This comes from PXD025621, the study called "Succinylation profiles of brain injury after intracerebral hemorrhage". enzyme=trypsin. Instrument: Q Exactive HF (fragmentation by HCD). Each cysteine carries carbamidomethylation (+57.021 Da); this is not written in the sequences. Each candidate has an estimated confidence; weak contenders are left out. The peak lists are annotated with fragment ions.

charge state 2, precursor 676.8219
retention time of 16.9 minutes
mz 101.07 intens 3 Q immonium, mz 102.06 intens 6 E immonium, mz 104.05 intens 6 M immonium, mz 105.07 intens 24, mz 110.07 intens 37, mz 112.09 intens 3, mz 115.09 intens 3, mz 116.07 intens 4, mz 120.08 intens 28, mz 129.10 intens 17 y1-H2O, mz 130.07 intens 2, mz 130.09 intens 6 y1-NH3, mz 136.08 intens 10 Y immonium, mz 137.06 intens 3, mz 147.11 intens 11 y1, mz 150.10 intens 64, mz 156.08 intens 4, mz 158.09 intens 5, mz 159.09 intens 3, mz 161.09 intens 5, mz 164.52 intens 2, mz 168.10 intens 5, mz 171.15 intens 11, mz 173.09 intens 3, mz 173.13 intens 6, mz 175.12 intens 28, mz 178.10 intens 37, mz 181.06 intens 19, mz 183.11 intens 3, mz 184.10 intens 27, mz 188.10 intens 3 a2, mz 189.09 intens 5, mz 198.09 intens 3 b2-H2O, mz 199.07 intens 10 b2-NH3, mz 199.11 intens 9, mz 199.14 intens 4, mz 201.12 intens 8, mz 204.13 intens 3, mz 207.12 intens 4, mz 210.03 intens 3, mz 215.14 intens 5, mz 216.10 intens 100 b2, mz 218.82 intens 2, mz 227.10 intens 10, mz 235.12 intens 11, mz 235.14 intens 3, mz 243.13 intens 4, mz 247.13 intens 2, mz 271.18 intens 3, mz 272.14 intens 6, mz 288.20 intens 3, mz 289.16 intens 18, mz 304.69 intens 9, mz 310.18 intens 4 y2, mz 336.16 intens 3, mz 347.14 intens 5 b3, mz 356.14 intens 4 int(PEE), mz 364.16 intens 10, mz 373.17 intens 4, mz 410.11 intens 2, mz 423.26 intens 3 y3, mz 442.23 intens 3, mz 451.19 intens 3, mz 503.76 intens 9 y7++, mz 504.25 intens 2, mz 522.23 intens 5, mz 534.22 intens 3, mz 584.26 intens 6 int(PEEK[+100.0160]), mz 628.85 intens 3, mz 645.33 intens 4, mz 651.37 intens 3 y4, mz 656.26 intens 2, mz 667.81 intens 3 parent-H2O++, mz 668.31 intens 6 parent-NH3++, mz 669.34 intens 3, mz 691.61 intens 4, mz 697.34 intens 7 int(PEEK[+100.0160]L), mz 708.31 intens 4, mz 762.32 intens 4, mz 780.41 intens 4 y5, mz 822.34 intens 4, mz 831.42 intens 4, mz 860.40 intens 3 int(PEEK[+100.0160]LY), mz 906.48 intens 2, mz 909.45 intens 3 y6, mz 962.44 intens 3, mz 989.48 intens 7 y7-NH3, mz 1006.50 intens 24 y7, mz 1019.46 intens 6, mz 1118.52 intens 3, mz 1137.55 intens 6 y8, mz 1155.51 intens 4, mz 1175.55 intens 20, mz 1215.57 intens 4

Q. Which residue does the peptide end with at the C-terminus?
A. Lysine, i.e. K.

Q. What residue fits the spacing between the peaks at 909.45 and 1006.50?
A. Spacing 97.05 -> proline (P), residue mass 97.05.

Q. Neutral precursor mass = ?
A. A neutral mass of 1351.629 Da follows from (m/z − 1.00728) × 2.

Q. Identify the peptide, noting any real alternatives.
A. SQMPEEK[+100.0160]LYK
ID confidence: 99%

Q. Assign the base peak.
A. m/z 216.10 corresponds to b2, i.e. the first 2 residues (SQ), charge 1+.

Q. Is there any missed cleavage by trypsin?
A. None.